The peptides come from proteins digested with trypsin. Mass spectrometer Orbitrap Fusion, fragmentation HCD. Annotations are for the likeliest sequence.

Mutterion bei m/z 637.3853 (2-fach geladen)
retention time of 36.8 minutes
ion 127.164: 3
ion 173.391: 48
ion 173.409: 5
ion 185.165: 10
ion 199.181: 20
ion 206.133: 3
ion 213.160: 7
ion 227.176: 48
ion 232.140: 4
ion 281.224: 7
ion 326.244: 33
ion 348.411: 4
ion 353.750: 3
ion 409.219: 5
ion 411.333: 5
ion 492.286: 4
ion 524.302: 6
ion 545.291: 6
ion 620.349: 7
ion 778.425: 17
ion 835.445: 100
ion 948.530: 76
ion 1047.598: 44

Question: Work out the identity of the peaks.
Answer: {"232.140": "y(2) +GR", "620.349": "y(5) +QFI", "778.425": "y(7) +GT", "835.445": "y(8) +G", "948.530": "y(9) +I", "1047.598": "y(10) +V", "524.302": "y(10)^2", "227.176": "b(2) +IL", "326.244": "b(3) +V", "409.219": "y(8)-18^2", "199.181": "a(2)", "185.165": "int(LV-28)", "213.160": "int(LV)"}

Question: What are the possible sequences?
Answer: ILVIGGTQFIGR, very strong

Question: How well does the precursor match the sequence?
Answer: Referenced to the computed m/z of 637.3850, the error is +0.5 ppm.

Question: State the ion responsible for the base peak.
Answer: m/z 835.445, ion y(8), the last 8 residues (GGTQFIGR), charge 1+.